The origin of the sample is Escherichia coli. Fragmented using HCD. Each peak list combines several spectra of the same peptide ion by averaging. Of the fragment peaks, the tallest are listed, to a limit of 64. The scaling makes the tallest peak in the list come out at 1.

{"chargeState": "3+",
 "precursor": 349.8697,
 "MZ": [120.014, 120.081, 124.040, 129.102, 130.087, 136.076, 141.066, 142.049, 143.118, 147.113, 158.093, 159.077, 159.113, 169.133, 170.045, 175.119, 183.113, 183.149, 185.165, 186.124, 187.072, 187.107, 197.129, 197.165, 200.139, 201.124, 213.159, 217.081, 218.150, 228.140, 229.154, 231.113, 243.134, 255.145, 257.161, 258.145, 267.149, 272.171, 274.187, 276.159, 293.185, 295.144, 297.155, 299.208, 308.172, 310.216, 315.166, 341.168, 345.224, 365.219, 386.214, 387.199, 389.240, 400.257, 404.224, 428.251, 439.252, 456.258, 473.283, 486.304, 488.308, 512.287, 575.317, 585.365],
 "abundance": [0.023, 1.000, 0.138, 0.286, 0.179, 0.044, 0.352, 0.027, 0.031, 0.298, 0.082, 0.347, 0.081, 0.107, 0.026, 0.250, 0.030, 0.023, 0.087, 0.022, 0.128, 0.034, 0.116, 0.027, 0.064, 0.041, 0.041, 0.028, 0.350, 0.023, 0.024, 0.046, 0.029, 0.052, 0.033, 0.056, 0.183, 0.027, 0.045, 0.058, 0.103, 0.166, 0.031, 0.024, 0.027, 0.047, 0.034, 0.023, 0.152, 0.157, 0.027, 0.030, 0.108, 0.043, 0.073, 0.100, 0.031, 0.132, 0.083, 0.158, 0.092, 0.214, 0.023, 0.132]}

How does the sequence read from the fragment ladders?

Precursor m/z 349.8697, charge 3+, neutral mass 1046.587 Da.

y ions in order from the C-terminus, measured from water plus a proton (19.018):
y1 175.119: +156.101 = R
y2 274.187: +99.068 = V
y3 345.224: +71.037 = A
y4 473.283: +128.059 = Q
From: last y ion; to: whole peptide (MH+); difference: 574.31 = a stretch of undetermined residues

b series | from N-terminus | start H+ (1.007):
b2 186.124: +185.117 = a mass that would fit G + K
b3 315.166: +129.042 = E
b4 428.251: +113.085 = L/I
b5 575.317: +147.066 = F

Partial sequence: <gap 185.117>ELFQAVR. Leu and Ile weigh the same, so both are written L.

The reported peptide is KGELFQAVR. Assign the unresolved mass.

- KG: calculated 185.116, observed 185.117
The whole peptide comes to 1046.587 Da, against 1046.587 measured.

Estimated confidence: 99%
Peak identities: 120.081 = Imm-F; 175.119 = y1; 345.224 = y3; 456.258 = y4-NH3; 428.251 = b4; 473.283 = y4; 274.187 = y2; 400.257 = a4; 315.166 = b3; 257.161 = y2-NH3; 297.155 = b3-H2O; 575.317 = b5; 186.124 = b2